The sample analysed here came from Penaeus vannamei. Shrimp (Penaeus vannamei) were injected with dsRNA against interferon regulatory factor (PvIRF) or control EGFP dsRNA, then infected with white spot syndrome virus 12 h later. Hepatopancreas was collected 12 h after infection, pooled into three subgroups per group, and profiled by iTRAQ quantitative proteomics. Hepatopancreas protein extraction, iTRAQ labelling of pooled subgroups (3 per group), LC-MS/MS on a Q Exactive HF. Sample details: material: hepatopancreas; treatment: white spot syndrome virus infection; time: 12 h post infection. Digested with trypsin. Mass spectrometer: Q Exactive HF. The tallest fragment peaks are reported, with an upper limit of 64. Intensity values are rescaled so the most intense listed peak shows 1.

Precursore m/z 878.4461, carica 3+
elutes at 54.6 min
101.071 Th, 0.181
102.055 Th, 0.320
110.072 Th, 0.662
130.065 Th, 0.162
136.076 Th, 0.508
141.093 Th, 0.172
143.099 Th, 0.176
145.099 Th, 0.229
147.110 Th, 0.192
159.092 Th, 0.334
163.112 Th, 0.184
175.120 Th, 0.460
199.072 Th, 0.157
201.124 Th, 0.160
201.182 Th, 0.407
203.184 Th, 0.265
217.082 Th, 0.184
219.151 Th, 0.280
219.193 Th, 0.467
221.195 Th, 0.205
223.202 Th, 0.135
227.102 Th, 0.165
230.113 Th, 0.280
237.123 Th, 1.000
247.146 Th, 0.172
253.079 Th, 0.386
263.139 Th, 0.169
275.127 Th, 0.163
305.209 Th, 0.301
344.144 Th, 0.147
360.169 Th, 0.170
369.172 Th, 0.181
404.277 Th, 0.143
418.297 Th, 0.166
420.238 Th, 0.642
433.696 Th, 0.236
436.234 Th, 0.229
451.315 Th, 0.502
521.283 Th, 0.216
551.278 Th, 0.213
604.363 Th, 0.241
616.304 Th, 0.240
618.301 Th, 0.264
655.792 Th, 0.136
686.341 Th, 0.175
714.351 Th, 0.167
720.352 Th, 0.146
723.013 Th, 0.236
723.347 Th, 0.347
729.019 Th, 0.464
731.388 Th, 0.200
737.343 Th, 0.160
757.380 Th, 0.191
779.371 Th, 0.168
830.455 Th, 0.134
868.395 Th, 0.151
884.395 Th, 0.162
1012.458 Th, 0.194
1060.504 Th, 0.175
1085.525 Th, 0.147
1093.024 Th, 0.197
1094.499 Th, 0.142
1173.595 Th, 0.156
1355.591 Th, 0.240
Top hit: [iTRAQ8plex]-DM[Oxidation]TSEQLDDVLLHHTEIVFA
Confidence in the match: 0.65
Measured neutral mass: 2632.316 Da
Interpreted peaks: y2 (237.123) | b1 (420.238) | b5 (884.395) | b6 (1012.458) | b9 (1355.591) | b16^2 (1093.024) | b4-H2O (737.343) | internal LDD (344.144) | imm Q (101.071) | imm E (102.055) | imm H (110.072)